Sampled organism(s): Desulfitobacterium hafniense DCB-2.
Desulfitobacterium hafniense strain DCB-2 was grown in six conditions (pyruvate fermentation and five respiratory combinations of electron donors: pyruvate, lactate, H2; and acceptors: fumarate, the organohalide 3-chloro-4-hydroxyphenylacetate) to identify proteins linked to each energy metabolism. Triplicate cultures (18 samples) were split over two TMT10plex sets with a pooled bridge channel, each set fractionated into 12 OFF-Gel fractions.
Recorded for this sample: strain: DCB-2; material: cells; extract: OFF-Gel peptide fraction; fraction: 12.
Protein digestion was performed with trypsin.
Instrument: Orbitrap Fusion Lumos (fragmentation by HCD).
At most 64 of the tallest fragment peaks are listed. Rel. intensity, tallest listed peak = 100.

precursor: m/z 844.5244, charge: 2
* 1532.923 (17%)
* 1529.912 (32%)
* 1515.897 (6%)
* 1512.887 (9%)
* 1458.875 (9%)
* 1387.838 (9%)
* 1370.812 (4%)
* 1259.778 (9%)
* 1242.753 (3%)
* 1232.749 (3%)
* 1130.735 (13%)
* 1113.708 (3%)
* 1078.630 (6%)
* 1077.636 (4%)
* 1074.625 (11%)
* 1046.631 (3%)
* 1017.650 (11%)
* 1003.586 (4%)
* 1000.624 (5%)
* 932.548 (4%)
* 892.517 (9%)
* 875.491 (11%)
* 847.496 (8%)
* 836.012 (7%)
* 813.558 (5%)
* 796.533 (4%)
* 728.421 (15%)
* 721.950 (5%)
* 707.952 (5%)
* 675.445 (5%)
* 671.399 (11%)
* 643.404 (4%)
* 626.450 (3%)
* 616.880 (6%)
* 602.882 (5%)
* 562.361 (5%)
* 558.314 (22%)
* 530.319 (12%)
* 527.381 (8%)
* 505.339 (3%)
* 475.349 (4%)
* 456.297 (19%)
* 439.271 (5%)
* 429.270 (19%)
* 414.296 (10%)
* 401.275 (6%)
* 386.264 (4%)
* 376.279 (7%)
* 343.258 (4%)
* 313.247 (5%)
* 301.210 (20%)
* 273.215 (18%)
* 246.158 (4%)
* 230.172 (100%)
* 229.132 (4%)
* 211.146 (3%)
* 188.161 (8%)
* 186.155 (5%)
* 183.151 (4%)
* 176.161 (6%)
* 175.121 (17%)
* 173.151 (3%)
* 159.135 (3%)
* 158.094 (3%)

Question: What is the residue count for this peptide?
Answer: The peptide has 11 residues.

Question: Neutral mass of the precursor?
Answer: Neutral mass: 1687.034 Da; formula: (m/z − 1.00728) × 2.

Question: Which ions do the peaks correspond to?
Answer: y1-17 = 158.09, y1 = 175.12, int. PL-28 = 183.15, int. PL = 211.15, y2-17 = 229.13, tag ion = 230.17, y2 = 246.16, a1 = 273.22, b1 = 301.21, a2 = 401.28, b2 = 429.27, y4-17 = 439.27, y4 = 456.30, int. FK(+229.16) = 505.34, a3 = 530.32, b3 = 558.31, int. GFK(+229.16) = 562.36, b7(2+) = 616.88, a4 = 643.40, b4 = 671.40, int. LGFK(+229.16) = 675.45, b9(2+) = 721.95, b5 = 728.42, y5-17 = 796.53, y5 = 813.56, parent-17(2+) = 836.01, a6 = 847.50, b6 = 875.49, y7-17 = 1000.62, y7 = 1017.65, y8-17 = 1113.71, y8 = 1130.74, b7 = 1232.75, y9-17 = 1242.75, y9 = 1259.78, y10-17 = 1370.81, y10 = 1387.84

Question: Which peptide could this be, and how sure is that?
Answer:
1) (+229.16)-AQELGFK(+229.16)PLAR [99%]